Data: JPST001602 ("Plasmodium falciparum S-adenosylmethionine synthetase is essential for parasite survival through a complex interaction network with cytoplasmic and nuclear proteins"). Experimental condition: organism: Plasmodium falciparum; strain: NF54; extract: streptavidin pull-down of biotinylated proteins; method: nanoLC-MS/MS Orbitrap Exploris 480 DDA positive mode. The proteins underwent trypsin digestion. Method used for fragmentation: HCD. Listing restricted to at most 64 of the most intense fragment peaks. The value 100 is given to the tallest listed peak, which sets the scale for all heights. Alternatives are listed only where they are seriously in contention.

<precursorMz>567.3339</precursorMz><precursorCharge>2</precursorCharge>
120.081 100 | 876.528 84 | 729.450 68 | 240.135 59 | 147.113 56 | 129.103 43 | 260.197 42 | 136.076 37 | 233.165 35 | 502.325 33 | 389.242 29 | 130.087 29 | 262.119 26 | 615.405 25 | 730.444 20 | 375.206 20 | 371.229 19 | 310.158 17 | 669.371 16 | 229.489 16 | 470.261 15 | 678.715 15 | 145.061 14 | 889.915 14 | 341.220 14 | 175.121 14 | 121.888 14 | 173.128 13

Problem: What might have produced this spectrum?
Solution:
* GSLFNLIELK - secure

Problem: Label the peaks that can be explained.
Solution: {"immonium F": 120.081, "y1-H2O": 129.103, "y1-NH3": 130.087, "b2": 145.061, "y1": 147.113, "b3-H2O": 240.135, "y2": 260.197, "int(FN)": 262.119, "int(NLI)": 341.220, "y3-H2O": 371.229, "int(LFN)": 375.206, "y3": 389.242, "int(NLIE)": 470.261, "y4": 502.325, "y5": 615.405, "y6": 729.450, "y7": 876.528}

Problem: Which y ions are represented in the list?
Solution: y1, y2, y3, y4, y5, y6 and y7.